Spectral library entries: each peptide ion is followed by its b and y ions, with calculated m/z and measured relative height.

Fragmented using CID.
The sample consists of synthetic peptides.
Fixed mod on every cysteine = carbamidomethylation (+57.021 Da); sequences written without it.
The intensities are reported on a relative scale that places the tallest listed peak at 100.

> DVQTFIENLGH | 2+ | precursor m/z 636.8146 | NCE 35
213.098	7	y2
215.103	7	b2
326.182	5	y3
341.680	2	y6^2
343.161	12	b3
440.225	23	y4
444.209	18	b4
529.767	78	y9^2
569.268	53	y5
579.301	10	y10^2
591.277	34	b5
682.352	100	y6
704.361	30	b6
829.420	45	y7
833.404	21	b7
930.468	49	y8
947.447	4	b8
1058.526	10	y9
1060.531	9	b9
1117.552	5	b10

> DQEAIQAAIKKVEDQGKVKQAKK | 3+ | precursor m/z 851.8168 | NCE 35
244.093	4	b2
346.245	4	y3
373.135	11	b3
444.173	20	b4
474.303	5	y4
507.825	16	y9^2
557.257	9	b5
565.338	6	y10^2
602.398	9	y5
629.859	2	y11^2
648.370	4	b12^2
679.394	15	y12^2
685.315	5	b6
701.467	7	y6
712.891	6	b13^2
743.441	14	y13^2
756.352	16	b7
770.404	51	b14^2
807.489	100	y14^2
827.389	10	b8
829.562	10	y7
834.434	15	b15^2
862.944	4	b16^2
864.031	6	y15^2
886.583	9	y8
899.549	33	y16^2
926.992	17	b17^2
935.068	57	y17^2
940.473	5	b9
976.526	11	b18^2
999.097	95	y18^2
1014.642	20	y9
1040.573	15	b19^2
1055.639	67	y19^2
1091.157	72	y20^2
1104.603	6	b20^2
1129.669	10	y10
1140.121	15	b21^2
1155.679	68	y21^2
1196.663	5	b11
1204.169	26	b22^2
1258.711	6	y11
1295.732	2	b12
1357.780	2	y12
1424.774	4	b13
1539.801	11	b14

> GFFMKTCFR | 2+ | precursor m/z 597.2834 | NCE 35
175.119	8	y1
205.097	9	b2
292.136	1	y4^2
306.154	1	b5^2
322.187	6	y2
352.166	51	b3
356.678	7	b6^2
421.704	5	y6^2
482.218	24	y3
483.206	14	b4
495.238	67	y7^2
510.228	7	b8^2
568.773	41	y8^2
583.266	100	y4
611.301	5	b5
711.361	68	y5
712.349	20	b6
842.401	44	y6
872.379	2	b7
989.470	16	y7
1019.448	42	b8